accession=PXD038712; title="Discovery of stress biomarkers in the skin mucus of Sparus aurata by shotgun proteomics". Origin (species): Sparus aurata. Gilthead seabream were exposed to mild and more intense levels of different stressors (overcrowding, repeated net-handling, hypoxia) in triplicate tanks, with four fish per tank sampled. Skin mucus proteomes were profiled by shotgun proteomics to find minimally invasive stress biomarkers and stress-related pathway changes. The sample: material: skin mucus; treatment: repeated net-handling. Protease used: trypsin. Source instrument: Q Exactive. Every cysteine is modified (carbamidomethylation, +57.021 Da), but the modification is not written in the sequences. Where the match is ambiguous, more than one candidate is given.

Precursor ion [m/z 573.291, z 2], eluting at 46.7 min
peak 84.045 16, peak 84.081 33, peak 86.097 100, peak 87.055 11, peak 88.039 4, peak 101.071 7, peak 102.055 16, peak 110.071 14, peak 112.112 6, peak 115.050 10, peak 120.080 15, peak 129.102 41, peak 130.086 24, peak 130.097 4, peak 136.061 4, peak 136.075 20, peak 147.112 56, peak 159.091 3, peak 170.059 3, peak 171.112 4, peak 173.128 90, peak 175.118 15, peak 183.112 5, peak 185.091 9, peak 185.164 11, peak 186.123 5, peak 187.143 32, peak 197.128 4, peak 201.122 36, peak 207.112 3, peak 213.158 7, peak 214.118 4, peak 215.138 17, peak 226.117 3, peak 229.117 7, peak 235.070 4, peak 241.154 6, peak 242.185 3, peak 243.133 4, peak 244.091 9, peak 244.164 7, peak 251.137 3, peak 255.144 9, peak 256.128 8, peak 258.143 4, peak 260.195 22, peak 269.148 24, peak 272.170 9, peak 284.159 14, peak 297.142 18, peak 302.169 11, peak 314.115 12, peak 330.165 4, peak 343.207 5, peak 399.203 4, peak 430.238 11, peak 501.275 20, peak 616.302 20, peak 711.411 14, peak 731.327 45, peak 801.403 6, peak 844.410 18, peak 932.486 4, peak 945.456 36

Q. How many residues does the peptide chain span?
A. Residues: 11.

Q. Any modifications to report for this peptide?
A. No modifications to list.

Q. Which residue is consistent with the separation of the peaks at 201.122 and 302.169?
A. The interval measures 101.047 and matches threonine (T), residue mass 101.048.

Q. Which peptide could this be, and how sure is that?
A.
  SITLDDASAPR (confidence 99%)

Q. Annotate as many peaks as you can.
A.
86.097 imm L/I
88.039 imm D
173.128 a2
175.118 y1
183.112 b2-H2O
187.143 int. IT-CO
197.128 int. IT-H2O
201.122 b2
215.138 int. IT
229.117 int. LD
255.144 y2-NH3
256.128 int. SAP
272.170 y2
284.159 b3-H2O
302.169 b3
330.165 int. TLD
343.207 y3
430.238 y4
501.275 y5
616.302 y6
731.327 y7
844.410 y8
945.456 y9

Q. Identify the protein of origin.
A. Cold shock domain-containing protein E1 (CSDE1, A0A671Y4G4), residues 841 to 851.

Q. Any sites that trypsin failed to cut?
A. It has none.